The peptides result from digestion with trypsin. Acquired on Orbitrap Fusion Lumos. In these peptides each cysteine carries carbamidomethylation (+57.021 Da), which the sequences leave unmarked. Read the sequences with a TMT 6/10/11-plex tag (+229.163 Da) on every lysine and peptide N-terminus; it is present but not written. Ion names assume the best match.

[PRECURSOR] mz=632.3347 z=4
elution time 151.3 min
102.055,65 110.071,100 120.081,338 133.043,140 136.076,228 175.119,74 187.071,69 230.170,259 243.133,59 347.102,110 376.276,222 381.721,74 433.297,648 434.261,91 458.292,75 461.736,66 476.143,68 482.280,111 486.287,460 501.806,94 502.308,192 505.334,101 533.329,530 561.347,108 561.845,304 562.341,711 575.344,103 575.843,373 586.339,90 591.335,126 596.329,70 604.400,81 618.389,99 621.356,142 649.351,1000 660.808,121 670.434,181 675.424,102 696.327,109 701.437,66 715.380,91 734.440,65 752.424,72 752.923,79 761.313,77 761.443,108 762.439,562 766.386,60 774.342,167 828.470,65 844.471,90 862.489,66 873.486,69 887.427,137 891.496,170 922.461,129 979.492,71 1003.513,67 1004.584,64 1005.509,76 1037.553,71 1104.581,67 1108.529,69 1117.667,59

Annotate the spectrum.
- 376.276: y1
- 433.297: y2
- 562.341: y3
- 675.424: y4
- 891.496: y6
- 1004.584: y7
- 1117.667: y8
- 486.287: b4
- 649.351: b5
- 762.439: b6
- 922.461: b7
- 979.492: b8
- 1108.529: b9
- 873.486: y6-H2O
- 586.339: y9-NH3++
- 458.292: a4
- 621.356: a5
- 734.440: a6
- 187.071: internal GE
- 243.133: internal IE
- 347.102: internal CGE
- 476.143: internal CGEE
- 102.055: imm E
- 133.043: imm C(cam)
- 136.076: imm Y
- 230.170: cleaved tag

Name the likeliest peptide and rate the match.
GAGAYICGEETALIESIEGK (99%)